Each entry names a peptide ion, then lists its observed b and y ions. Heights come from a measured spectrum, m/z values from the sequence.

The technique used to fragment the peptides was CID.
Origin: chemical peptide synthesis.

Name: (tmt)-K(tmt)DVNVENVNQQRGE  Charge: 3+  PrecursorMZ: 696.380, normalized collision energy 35
294.2177:40 [b1²⁺]
351.7312:660 [b2²⁺]
361.1830:70 [y3]
401.2654:120 [b3²⁺]
458.2868:710 [b4²⁺]
472.7309:10 [y8²⁺]
489.2416:70 [y4]
507.8210:390 [b5²⁺]
572.3423:840 [b6²⁺]
587.4281:80 [b1]
617.3002:120 [y5]
629.3638:1000 [b7²⁺]
678.8980:520 [b8²⁺]
702.4550:40 [b2]
731.3431:310 [y6]
735.9195:310 [b9²⁺]
750.8555:10 [y13²⁺]
799.9487:90 [b10²⁺]
801.5234:60 [b3]
830.4115:170 [y7]
863.9780:210 [b11²⁺]
915.5664:50 [b4]
942.0286:10 [b12²⁺]
944.4544:340 [y8]
970.5393:20 [b13²⁺]
1014.6348:20 [b5]
1073.4971:210 [y9]
1143.6774:30 [b6]
1172.5654:70 [y10]
1257.7203:20 [b7]
1286.6084:90 [y11]
1356.7887:10 [b8]
1385.6768:130 [y12]

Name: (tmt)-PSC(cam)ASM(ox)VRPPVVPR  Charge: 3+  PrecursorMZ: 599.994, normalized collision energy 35
567.3613:750 [y5]
574.2856:250 [b3]
664.4141:1000 [y6]
714.3705:250 [b11²⁺]
732.3548:500 [b5]
763.9047:750 [b12²⁺]
812.4310:500 [b13²⁺]
820.5152:750 [y7]

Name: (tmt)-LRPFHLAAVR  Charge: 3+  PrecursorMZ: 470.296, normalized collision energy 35
175.1190:160 [y1]
250.1813:50 [b2²⁺]
298.7077:20 [b3²⁺]
333.7059:70 [y6²⁺]
343.2543:30 [b1]
345.2245:70 [y3]
372.2419:70 [b4²⁺]
407.2401:20 [y7²⁺]
416.2616:220 [y4]
440.7714:180 [b5²⁺]
455.7665:230 [y8²⁺]
497.3134:110 [b6²⁺]
499.3554:40 [b2]
529.3456:270 [y5]
532.8320:340 [b7²⁺]
533.8171:50 [y9²⁺]
568.3505:1000 [b8²⁺]
596.4081:10 [b3]
617.8847:490 [b9²⁺]
666.4045:70 [y6]
910.5258:40 [y8]

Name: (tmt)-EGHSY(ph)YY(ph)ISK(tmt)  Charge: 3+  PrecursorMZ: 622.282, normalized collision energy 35
277.1502:20 [b3²⁺]
320.6662:40 [b4²⁺]
359.2128:40 [b1]
376.2757:280 [y1]
416.2343:40 [b2]
442.1811:240 [b5²⁺]
463.3078:620 [y2]
491.7460:200 [y5²⁺]
523.7127:310 [b6²⁺]
553.2932:210 [b3]
576.3918:400 [y3]
613.2609:220 [y6²⁺]
640.3252:70 [b4]
645.2275:1000 [b7²⁺]
656.7769:60 [y7²⁺]
701.7696:190 [b8²⁺]
725.3063:10 [y8²⁺]
745.2856:50 [b9²⁺]
753.8171:50 [y9²⁺]
819.4215:190 [y4]
883.3549:90 [b5]
982.4848:140 [y5]

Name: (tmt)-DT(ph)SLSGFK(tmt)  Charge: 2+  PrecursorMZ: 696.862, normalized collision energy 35
345.1971:170 [b1]
376.2757:140 [y1]
523.3442:50 [y2]
524.7675:30 [y7²⁺]
526.2112:230 [b2]
580.3656:170 [y3]
613.2432:30 [b3]
667.3976:260 [y4]
726.3273:70 [b4]
780.4817:130 [y5]
813.3593:10 [b5]
867.5137:1000 [y6]
870.3807:20 [b6]
1017.4492:60 [b7]
1048.5277:70 [y7]

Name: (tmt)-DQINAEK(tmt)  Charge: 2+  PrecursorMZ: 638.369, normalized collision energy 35
345.1971:920 [b1]
345.7028:70 [y4²⁺]
376.2757:1000 [y1]
402.2448:120 [y5²⁺]
473.2557:680 [b2]
505.3183:370 [y2]
576.3555:480 [y3]
586.3398:740 [b3]
690.3984:860 [y4]
700.3827:420 [b4]
771.4199:460 [b5]
803.4824:390 [y5]
900.4624:830 [b6]
931.5410:670 [y6]

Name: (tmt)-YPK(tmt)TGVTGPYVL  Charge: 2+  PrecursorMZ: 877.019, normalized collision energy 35
393.2336:100 [b1]
394.2336:20 [y3]
490.2863:20 [b2]
491.2864:10 [y4]
548.3079:10 [y5]
552.8445:50 [b6²⁺]
603.3683:140 [b7²⁺]
631.8791:140 [b8²⁺]
632.3792:20 [y10²⁺]
649.3555:10 [y6]
680.4055:50 [b9²⁺]
748.4240:310 [y7]
761.9371:840 [b10²⁺]
811.4713:1000 [b11²⁺]
847.5442:60 [b3]
948.5919:20 [b4]
1005.6133:20 [b5]
1104.6818:90 [b6]
1205.7294:60 [b7]
1262.7509:40 [b8]
1263.7510:40 [y10]
1360.8037:110 [y11]

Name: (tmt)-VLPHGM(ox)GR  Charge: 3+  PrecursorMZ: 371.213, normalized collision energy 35
175.1190:461 [y1]
329.2386:154 [b1]
335.6581:77 [y6²⁺]
338.7208:1000 [b4²⁺]
436.1973:846 [y4]
440.7492:77 [b6²⁺]
442.3227:923 [b2]
469.2600:154 [b7²⁺]
539.3754:385 [b3]
573.2562:154 [y5]